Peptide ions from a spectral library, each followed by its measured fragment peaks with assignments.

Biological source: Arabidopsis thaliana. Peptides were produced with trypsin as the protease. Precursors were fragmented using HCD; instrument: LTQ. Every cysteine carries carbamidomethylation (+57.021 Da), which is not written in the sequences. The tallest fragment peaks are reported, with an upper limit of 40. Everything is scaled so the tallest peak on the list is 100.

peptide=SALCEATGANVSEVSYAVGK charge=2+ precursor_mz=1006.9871
129.102=17 [y1-18]
133.043=39 [imm. C(cam)]
136.076=20 [imm. Y]
138.055=13
147.112=19 [y1]
159.076=22 [b2]
204.086=20
204.134=100 [y2]
272.160=49 [b3]
274.121=27 [int(LC)]
289.186=19
290.080=43 [int(CE)]
303.202=50 [y3]
341.181=11
361.117=48 [int(CEA)]
374.240=61 [y4]
389.184=12
403.161=17 [int(LCE)]
432.190=17 [b4]
448.144=11
474.199=12 [int(ALCE)]
537.303=24 [y5]
543.215=14
561.229=15 [b5]
614.260=12 [b6-18]
624.336=64 [y6]
632.268=16 [b6]
715.304=15 [b7-18]
723.403=21 [y7]
843.361=11 [b9-18]
852.444=16 [y8]
939.476=55 [y9]
1038.544=16 [y10]
1074.490=12 [b11]
1152.588=38 [y11]
1223.623=21 [y12]
1280.648=64 [y13]
1381.694=50 [y14]
1452.734=31 [y15]
1581.776=15 [y16]
Chance of being right: 99%